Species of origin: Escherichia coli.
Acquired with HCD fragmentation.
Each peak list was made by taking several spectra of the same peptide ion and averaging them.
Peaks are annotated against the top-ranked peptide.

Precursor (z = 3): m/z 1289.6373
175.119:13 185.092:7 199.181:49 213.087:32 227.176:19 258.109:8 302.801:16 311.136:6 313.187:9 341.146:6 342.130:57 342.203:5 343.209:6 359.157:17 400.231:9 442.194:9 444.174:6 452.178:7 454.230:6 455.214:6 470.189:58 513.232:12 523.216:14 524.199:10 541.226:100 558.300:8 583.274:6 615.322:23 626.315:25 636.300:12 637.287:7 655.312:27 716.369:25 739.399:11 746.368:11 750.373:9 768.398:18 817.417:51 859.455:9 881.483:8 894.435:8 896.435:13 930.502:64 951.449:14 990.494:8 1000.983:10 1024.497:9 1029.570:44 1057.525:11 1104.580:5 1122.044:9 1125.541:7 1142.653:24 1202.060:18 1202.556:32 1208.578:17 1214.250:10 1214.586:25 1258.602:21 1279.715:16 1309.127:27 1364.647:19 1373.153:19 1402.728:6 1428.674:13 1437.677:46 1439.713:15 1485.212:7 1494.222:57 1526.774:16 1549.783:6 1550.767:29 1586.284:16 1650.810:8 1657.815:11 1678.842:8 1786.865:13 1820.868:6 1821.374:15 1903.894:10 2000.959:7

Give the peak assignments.
175.119 -> y1 | 343.209 -> y3 | 400.231 -> y4 | 558.300 -> y6 | 615.322 -> y7 | 716.369 -> y8 | 817.417 -> y9 | 930.502 -> y10 | 1029.570 -> y11 | 1142.653 -> y12 | 1279.715 -> y13 | 1526.774 -> y15 | 1657.815 -> y16 | 1786.865 -> y17 | 951.449 -> y18^2 | 2000.959 -> y19 | 1000.983 -> y19^2 | 1057.525 -> y20^2 | 1122.044 -> y21^2 | 1202.060 -> y22^2 | 1258.602 -> y23^2 | 1309.127 -> y24^2 | 1373.153 -> y25^2 | 1437.677 -> y26^2 | 1494.222 -> y27^2 | 1550.767 -> y28^2 | 1586.284 -> y29^2 | 1820.868 -> y33^2 | 1214.250 -> y33^3 | 227.176 -> b2 | 1364.647 -> y25-17^2 | 1428.674 -> y26-18^2 | 1485.212 -> y27-18^2 | 750.373 -> b7-17 | 199.181 -> a2 | 185.092 -> internal PD-28 | 213.087 -> internal PD | 258.109 -> internal EQ | 313.187 -> internal QAI | 341.146 -> internal EQT-18 | 342.130 -> internal PDE | 342.203 -> internal ELV | 359.157 -> internal EQT | 444.174 -> internal DEQA | 455.214 -> internal IPDE | 470.189 -> internal PDEQ | 541.226 -> internal PDEQA | 1202.556 -> y22^2 M+1 | 1214.586 -> y33^3 M+1 | 1821.374 -> y33^2 M+1

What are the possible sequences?
LIPDEQAIIEQTLC[Carbamidomethyl]ELVDEMSC[Carbamidomethyl]HLVLTTGGTGPAR (prob. 99%)